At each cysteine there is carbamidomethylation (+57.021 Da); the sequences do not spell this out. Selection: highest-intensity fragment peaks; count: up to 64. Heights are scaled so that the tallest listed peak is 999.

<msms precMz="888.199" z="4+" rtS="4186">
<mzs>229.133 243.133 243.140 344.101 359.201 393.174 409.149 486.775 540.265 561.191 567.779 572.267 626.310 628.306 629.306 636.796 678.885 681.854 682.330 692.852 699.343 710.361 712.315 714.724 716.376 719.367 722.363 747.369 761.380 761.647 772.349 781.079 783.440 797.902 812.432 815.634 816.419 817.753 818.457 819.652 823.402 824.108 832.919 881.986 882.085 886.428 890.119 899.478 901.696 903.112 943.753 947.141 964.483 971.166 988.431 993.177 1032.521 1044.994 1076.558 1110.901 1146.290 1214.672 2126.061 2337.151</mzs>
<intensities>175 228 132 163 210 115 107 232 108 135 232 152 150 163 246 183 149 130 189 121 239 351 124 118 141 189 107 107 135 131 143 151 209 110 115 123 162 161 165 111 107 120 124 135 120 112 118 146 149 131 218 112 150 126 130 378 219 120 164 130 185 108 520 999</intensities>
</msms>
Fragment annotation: y(3) (359.20); y(15) 2+ (783.44); y(18) 2+ (964.48); y(20) (2126.06); y(21) 3+ (747.37); y(22) (2337.15); b(2) (243.13); b(5) (628.31); b(6) (699.34); b(7) (812.43); internal PTDSC (561.19)
Interpretation: ELWQAALSSLNPNPTDSCPLYLSHAAVAALPSR (90%)
Modified residues: only the fixed ones; Chemical formula: C157H245N43O49S; Theoretical neutral mass: 3548.7722 Da; Explained intensity: 27%; Precursor neutral mass: 3548.767 Da; Order not shown by the fragments: E1-L2, W3-A5, S8-N11, P14-T15, D16-C18, P19-L30, P31-R33

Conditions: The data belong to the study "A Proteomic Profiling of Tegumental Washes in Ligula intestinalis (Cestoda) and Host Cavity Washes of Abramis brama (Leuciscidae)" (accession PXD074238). Experimental condition: extract: PBS wash with protease inhibitors. The digest was prepared with trypsin. Instrument of acquisition: timsTOF Pro.